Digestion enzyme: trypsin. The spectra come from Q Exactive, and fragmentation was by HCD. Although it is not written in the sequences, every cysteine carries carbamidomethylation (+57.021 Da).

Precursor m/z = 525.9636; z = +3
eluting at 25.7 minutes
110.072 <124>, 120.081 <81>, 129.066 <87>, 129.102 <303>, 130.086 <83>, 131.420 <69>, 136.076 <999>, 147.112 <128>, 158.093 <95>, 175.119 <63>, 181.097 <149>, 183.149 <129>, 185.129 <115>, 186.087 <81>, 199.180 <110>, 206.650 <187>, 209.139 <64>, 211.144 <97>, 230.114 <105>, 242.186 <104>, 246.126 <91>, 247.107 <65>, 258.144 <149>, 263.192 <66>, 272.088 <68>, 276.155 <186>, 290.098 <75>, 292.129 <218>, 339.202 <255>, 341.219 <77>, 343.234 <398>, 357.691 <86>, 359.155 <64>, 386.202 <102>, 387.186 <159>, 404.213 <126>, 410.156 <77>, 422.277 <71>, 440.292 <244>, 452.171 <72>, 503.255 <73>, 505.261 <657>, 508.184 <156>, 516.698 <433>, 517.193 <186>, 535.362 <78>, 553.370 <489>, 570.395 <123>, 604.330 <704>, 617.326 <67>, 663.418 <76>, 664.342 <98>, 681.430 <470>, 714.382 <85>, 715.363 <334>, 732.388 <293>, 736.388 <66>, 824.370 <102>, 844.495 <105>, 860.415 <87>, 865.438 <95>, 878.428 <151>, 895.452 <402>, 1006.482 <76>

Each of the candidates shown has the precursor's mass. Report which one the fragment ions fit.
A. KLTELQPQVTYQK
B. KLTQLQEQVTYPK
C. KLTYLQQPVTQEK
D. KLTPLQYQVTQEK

(D)
The b and y ion matches total 4 for A, 4 for B, 8 for C and 14 for D.

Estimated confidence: high, 99%
Annotated peaks: 136.08 imm Y | 604.33 y5 | 505.26 y4 | 553.37 b5 | 681.43 b6 | 895.45 y7 | 343.23 b3 | 715.36 y6-NH3 | 129.10 y1-H2O | 732.39 y6 | 339.20 int. PLQ | 292.13 int. QY | 276.16 y2 | 387.19 y3-NH3 | 878.43 y7-NH3 | 258.14 y2-H2O | 183.15 int. PL-CO | 147.11 y1 | 404.21 y3 | 844.50 b7 | 230.11 int. TQ | 242.19 b2 | 386.20 y3-H2O | 211.14 int. PL | 357.69 y6-H2O(2+) | 714.38 y6-H2O | 130.09 y1-NH3 | 535.36 b5-H2O | 341.22 b6(2+) | 1006.48 y8-NH3 | 663.42 b6-H2O | 503.26 y8-H2O(2+) | 422.28 b4-H2O | 617.33 y10(2+) | 359.16 int. TQE